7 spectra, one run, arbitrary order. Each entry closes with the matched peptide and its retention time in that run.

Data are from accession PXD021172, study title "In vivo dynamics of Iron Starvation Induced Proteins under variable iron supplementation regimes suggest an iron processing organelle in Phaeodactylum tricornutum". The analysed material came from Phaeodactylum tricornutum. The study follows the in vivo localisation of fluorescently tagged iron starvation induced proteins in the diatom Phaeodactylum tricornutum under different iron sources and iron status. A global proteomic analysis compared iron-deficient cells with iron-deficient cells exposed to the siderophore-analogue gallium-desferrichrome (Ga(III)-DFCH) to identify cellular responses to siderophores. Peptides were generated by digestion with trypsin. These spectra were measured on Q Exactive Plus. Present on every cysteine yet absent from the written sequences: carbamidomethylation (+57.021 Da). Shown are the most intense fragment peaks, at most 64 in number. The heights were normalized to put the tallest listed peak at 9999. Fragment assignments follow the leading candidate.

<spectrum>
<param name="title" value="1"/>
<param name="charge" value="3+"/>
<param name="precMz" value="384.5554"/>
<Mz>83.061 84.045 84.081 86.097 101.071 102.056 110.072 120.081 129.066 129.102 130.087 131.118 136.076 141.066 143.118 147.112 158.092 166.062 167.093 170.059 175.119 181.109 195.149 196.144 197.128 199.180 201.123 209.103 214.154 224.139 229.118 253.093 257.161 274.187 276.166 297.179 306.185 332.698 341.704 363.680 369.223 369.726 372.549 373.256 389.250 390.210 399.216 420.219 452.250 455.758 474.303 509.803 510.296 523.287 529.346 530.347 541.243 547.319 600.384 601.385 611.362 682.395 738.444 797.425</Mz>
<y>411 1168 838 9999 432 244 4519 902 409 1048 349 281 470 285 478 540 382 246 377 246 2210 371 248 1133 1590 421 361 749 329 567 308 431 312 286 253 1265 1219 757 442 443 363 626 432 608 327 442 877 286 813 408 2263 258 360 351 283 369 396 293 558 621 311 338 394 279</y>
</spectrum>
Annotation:
m/z 175.119: y1+
m/z 274.187: y2+
m/z 373.256: y3+
m/z 474.303: y4+
m/z 611.362: y5+
m/z 306.185: y5++
m/z 682.395: y6+
m/z 341.704: y6++
m/z 797.425: y7+
m/z 399.216: y7++
m/z 455.758: y8++
m/z 158.092: y1-NH3+
m/z 257.161: y2-NH3+
m/z 297.179: y5-H2O++
m/z 332.698: y6-H2O++
m/z 224.139: b2-H2O+
m/z 452.250: b4-H2O+
m/z 523.287: b5-H2O+
m/z 101.071: a1+
m/z 214.154: a2+
m/z 181.109: internal AH-CO
m/z 201.123: internal TV
m/z 209.103: internal AH
m/z 229.118: internal LD
m/z 84.045: imm Q-NH3
m/z 86.097: imm L/I
m/z 110.072: imm H
Match: QLLDAHTVVR (99%)
RT: 28.2 min

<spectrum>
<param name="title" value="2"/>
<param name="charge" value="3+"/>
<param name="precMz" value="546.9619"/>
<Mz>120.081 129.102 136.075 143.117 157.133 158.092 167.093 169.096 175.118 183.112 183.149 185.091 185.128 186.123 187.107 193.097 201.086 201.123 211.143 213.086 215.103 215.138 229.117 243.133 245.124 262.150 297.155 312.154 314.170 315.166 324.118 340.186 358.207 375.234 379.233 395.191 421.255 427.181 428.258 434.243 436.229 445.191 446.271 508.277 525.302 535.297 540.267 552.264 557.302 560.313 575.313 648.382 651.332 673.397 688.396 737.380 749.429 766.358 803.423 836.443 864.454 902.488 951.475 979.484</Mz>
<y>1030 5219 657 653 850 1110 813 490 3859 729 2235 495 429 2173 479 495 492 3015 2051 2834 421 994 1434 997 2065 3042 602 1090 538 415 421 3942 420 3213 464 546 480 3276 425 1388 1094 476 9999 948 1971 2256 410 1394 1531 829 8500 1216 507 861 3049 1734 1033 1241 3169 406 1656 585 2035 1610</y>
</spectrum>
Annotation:
m/z 175.118: y1+
m/z 262.150: y2+
m/z 375.234: y3+
m/z 446.271: y4+
m/z 575.313: y5+
m/z 688.396: y6+
m/z 803.423: y7+
m/z 902.488: y8+
m/z 186.123: b2+
m/z 525.302: b5+
m/z 737.380: b7+
m/z 836.443: b8+
m/z 951.475: b9+
m/z 158.092: y1-NH3+
m/z 245.124: y2-NH3+
m/z 358.207: y3-NH3+
m/z 428.258: y4-H2O+
m/z 557.302: y5-H2O+
m/z 169.096: b2-NH3+
m/z 379.233: b4-NH3+
m/z 508.277: b5-NH3+
m/z 157.133: internal AI-CO
m/z 183.112: internal IS-H2O
m/z 183.149: internal PL-CO
m/z 185.091: internal PD-CO
m/z 185.128: internal AI
m/z 187.107: internal DV-CO
m/z 201.086: internal EA
m/z 201.123: internal IS
m/z 211.143: internal PL
m/z 213.086: internal PD
m/z 215.103: internal DV
m/z 215.138: internal LE-CO
m/z 229.117: internal DL
m/z 243.133: internal LE
m/z 312.154: internal PDV
m/z 314.170: internal LEA
m/z 340.186: internal PLE
m/z 427.181: internal PDVD
m/z 540.267: internal PDVDL
m/z 552.264: internal PLEPD
m/z 651.332: internal PLEPDV
Match: GKPLEPDVDLEAISR (98%)
RT: 44.3 min

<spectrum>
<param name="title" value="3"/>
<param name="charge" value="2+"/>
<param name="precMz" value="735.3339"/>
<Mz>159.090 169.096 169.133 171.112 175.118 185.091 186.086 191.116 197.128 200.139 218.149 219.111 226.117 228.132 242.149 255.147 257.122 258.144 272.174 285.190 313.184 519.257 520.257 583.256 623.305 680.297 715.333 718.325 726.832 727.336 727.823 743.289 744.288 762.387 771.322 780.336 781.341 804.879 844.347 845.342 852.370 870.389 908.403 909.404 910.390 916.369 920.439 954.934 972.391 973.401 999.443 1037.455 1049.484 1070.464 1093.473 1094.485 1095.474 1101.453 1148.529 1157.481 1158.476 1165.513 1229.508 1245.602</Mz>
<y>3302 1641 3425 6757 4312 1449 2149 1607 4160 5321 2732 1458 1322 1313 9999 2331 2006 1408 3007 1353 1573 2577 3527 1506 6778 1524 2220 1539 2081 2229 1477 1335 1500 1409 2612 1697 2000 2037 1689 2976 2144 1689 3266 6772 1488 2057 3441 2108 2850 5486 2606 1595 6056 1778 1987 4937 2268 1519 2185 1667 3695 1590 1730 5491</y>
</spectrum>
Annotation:
m/z 175.118: y1+
m/z 583.256: y5+
m/z 743.289: y6+
m/z 844.347: y7+
m/z 972.391: y9+
m/z 1157.481: y11+
m/z 171.112: b2+
m/z 242.149: b3+
m/z 313.184: b4+
m/z 1148.529: b13+
m/z 908.403: y9-CH4SO+
m/z 1093.473: y11-CH4SO+
m/z 870.389: b10-NH3+
m/z 285.190: a4+
m/z 726.832: prec-NH3++
m/z 257.122: internal AGQ
m/z 727.336: prec-NH3++ isotope
Match: GIAAGQGATCGFGM(+15.99)R (99%)
RT: 27.8 min

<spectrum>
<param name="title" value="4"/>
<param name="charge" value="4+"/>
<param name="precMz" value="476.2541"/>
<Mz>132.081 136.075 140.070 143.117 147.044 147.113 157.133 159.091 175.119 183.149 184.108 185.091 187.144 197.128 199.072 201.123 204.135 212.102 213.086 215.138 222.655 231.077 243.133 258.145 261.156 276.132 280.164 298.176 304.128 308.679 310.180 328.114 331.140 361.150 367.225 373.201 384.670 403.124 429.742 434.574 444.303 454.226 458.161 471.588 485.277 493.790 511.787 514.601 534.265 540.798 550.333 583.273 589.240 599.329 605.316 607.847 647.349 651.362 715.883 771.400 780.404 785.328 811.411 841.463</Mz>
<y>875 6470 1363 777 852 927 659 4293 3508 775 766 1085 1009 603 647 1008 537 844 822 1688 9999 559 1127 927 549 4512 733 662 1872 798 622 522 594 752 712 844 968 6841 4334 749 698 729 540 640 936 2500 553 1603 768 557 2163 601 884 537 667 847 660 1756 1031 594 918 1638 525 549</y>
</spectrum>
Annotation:
m/z 175.119: y1+
m/z 444.303: y3+
m/z 222.655: y3++
m/z 308.679: y5++
m/z 373.201: y6++
m/z 429.742: y7++
m/z 493.790: y8++
m/z 550.333: y9++
m/z 367.225: y9+++
m/z 607.847: y10++
m/z 651.362: y11++
m/z 434.574: y11+++
m/z 715.883: y12++
m/z 780.404: y13++
m/z 599.329: y5-NH3+
m/z 485.277: y8-NH3++
m/z 771.400: y13-H2O++
m/z 212.102: b2-H2O+
m/z 213.086: b2-NH3+
m/z 454.226: b4-H2O+
m/z 583.273: b5-H2O+
m/z 785.328: b7-H2O+
m/z 187.144: internal TL-CO
m/z 197.128: internal TL-H2O
m/z 215.138: internal TL
m/z 243.133: internal LE
Match: QTLEESDLKLEGDLRR (99%)
RT: 35.1 min

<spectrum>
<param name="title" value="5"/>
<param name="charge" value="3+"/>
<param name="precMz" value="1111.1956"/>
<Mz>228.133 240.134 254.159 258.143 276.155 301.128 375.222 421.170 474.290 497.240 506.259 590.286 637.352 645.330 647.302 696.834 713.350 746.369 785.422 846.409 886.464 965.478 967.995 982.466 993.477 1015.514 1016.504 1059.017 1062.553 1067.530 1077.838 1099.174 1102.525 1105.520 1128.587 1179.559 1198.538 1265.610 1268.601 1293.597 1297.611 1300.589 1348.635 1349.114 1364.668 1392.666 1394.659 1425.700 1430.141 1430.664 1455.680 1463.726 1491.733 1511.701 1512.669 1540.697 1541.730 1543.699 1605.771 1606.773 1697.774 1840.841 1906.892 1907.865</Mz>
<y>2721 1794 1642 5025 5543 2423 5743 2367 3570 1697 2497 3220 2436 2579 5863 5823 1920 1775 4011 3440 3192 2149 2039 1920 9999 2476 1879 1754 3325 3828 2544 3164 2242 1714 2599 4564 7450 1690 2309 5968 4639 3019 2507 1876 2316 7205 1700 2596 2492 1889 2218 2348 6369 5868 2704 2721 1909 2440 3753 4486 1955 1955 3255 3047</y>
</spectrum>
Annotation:
m/z 276.155: y2+
m/z 375.222: y3+
m/z 474.290: y4+
m/z 637.352: y5+
m/z 982.466: y8+
m/z 1198.538: y10+
m/z 1297.611: y11+
m/z 1425.700: y12+
m/z 713.350: y12++
m/z 1840.841: y15+
m/z 254.159: b2+
m/z 645.330: b5+
m/z 846.409: b7+
m/z 993.477: b8+
m/z 497.240: b8++
m/z 1179.559: b9+
m/z 590.286: b9++
m/z 1293.597: b10+
m/z 647.302: b10++
m/z 1392.666: b11+
m/z 696.834: b11++
m/z 1491.733: b12+
m/z 746.369: b12++
m/z 1605.771: b13+
m/z 1906.892: b15+
m/z 1067.530: b17++
m/z 258.143: y2-H2O+
m/z 1059.017: b17-NH3++
m/z 1102.525: b18-NH3++
m/z 965.478: a8+
m/z 1265.610: a10+
m/z 1364.668: a11+
m/z 1105.520: prec-NH3+++
m/z 301.128: internal WN
m/z 1606.773: b13+ isotope
Match: RPEYVSNFWNVVNWDKVSENCAYVVEK (99%)
RT: 63.9 min

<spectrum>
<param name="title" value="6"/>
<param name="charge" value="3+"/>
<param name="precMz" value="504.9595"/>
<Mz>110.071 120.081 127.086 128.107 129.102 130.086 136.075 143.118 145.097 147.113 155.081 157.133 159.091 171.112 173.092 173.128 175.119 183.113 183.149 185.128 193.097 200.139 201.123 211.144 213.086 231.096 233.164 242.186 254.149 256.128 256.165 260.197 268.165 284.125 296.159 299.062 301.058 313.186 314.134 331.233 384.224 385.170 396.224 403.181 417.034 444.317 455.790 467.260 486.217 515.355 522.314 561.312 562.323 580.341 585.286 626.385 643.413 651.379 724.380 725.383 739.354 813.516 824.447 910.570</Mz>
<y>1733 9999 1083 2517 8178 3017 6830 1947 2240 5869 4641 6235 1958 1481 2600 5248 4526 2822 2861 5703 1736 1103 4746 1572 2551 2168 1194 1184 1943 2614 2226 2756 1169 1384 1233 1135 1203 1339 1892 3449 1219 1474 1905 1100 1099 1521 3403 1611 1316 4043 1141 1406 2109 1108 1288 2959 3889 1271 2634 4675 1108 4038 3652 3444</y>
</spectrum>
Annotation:
m/z 147.113: y1+
m/z 260.197: y2+
m/z 331.233: y3+
m/z 444.317: y4+
m/z 515.355: y5+
m/z 643.413: y6+
m/z 813.516: y8+
m/z 910.570: y9+
m/z 455.790: y9++
m/z 201.123: b2+
m/z 129.102: y1-H2O+
m/z 130.086: y1-NH3+
m/z 242.186: y2-H2O+
m/z 626.385: y6-NH3+
m/z 562.323: y11-NH3++
m/z 183.113: b2-H2O+
m/z 254.149: b3-H2O+
m/z 585.286: b6-H2O+
m/z 739.354: b8-H2O+
m/z 173.128: a2+
m/z 256.128: internal TPG
m/z 256.165: internal ALA
m/z 268.165: internal PGL
m/z 313.186: internal LQA
m/z 384.224: internal QALA
m/z 385.170: internal ETPG
m/z 396.224: internal PGLQ
m/z 403.181: internal TATE
m/z 467.260: internal PGLQA
m/z 580.341: internal PGLQAL
Match: VTATETPGLQALALK (99%)
RT: 51.2 min

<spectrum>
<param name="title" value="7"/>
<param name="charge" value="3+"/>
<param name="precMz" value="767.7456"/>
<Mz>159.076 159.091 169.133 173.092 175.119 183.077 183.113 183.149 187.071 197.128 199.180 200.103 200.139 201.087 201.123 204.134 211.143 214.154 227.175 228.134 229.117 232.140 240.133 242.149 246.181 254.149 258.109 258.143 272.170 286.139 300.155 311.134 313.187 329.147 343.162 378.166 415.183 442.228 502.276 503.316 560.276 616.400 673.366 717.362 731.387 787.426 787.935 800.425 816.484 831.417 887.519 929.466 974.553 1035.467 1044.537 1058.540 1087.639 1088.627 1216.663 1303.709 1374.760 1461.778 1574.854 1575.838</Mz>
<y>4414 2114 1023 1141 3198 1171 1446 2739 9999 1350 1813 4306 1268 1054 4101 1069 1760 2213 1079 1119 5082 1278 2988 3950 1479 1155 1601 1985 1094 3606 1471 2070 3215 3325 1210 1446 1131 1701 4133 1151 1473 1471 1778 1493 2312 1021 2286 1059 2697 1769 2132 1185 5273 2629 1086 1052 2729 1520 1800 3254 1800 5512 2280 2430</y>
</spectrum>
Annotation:
m/z 246.181: y2+
m/z 503.316: y4+
m/z 616.400: y5+
m/z 816.484: y7+
m/z 887.519: y8+
m/z 974.553: y9+
m/z 1087.639: y10+
m/z 1216.663: y11+
m/z 1303.709: y12+
m/z 1374.760: y13+
m/z 1461.778: y14+
m/z 731.387: y14++
m/z 1574.854: y15+
m/z 787.935: y15++
m/z 187.071: b2+
m/z 286.139: b3+
m/z 415.183: b4+
m/z 159.076: a2+
m/z 258.143: a3+
m/z 300.155: internal VEA
m/z 311.134: internal EAQ-H2O
m/z 313.187: internal AQI
m/z 329.147: internal EAQ
m/z 442.228: internal EAQI
Match: GEVEAQIISASELSAAELKEVK (99%)
RT: 61.5 min